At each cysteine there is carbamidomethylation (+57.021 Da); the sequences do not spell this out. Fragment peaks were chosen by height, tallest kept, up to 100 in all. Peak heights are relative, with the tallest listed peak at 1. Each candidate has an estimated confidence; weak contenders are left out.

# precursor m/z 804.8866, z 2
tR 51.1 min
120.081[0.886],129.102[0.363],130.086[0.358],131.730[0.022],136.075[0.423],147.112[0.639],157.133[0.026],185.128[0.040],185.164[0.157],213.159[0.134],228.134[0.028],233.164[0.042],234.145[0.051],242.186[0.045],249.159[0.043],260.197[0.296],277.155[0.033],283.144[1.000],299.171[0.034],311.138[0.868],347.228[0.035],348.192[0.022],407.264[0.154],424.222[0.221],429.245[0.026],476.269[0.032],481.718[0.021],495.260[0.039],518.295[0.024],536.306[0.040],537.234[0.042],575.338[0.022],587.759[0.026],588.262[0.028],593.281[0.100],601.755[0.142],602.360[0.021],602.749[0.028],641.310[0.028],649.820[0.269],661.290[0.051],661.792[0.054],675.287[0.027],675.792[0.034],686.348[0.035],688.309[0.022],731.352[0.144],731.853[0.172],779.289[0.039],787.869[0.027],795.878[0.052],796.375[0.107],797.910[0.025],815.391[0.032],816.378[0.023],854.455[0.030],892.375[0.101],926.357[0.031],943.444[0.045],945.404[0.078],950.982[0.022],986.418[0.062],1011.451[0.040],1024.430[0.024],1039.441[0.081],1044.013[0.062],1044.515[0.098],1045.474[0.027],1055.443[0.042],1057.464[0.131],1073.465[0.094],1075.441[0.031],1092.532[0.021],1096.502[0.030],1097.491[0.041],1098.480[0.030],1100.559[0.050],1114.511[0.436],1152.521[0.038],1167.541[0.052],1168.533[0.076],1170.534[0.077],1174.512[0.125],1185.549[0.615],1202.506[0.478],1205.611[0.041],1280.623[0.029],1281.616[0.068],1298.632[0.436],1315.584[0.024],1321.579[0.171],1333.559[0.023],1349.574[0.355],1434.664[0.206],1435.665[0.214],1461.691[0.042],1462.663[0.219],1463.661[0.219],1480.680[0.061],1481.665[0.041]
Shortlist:
  FYLAGNQEQEFLK + a sodium ion in place of a proton (+21.982 Da) (site open) (prob. 90%)
Peak assignments: 283.144 is a2 | 120.081 is F immonium | 311.138 is b2 | 147.112 is y1 | 1185.549 is y10 | 1202.506 is b10 | 1298.632 is y11 | 1114.511 is y9 | 136.075 is Y immonium | 129.102 is y1-H2O | 130.086 is y1-NH3 | 1349.574 is b11 | 260.197 is y2 | 649.820 is y11++ | 424.222 is b3 | 1462.663 is b12 | 1463.661 is b12 isotope | 1435.665 is a12 isotope | 1434.664 is a12 | 731.853 is y12++ isotope | 1321.579 is a11 | 407.264 is y3 | 731.352 is y12++ | 1174.512 is a10 | 796.375 is p-NH3++ | 593.281 is y10++ | 1073.465 is b9 | 945.404 is b8 | 1281.616 is y11-NH3 | 795.878 is p-H2O++ | 1167.541 is y10-H2O | 943.444 is y7 | 242.186 is y2-H2O | 249.159 is int(YL-CO) | 1461.691 is y12 | 1097.491 is y9-NH3 | 185.128 is int(LA) | 536.306 is y4 | 495.260 is b4 | 277.155 is int(YL) | 815.391 is y6 | 1096.502 is y9-H2O | 1280.623 is y11-H2O | 641.310 is y11-NH3++ | 1045.474 is a9 | 157.133 is int(LA-CO) | 518.295 is y4-H2O | 348.192 is int(YLA)

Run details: Digest: trypsin. Run on Orbitrap Exploris 480, fragmented with HCD.